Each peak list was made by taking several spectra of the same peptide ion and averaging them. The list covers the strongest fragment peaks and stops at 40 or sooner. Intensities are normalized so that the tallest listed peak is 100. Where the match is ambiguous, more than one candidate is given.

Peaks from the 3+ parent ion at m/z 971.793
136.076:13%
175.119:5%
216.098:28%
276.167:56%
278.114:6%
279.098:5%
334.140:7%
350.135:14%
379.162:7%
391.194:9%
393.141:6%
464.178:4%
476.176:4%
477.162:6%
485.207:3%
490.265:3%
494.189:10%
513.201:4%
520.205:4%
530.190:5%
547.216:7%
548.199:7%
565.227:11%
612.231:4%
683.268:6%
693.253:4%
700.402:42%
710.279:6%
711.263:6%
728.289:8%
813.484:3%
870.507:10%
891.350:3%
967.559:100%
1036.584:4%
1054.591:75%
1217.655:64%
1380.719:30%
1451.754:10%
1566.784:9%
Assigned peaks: b13-H2O 1380.719 | imm Y 136.076 | y1 175.119
Sequence: ADHPFVGYGLLPMEVHSEQGC(+57.02)DVISR
Match confidence: 0.60
Competing matches: FDAQTLHSFIQAVFRQM(+15.99)GSEEQEAK 0.05
Different peptides fit this precursor.

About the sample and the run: Sample source (organism): Escherichia coli. Peptide fragmentation: HCD.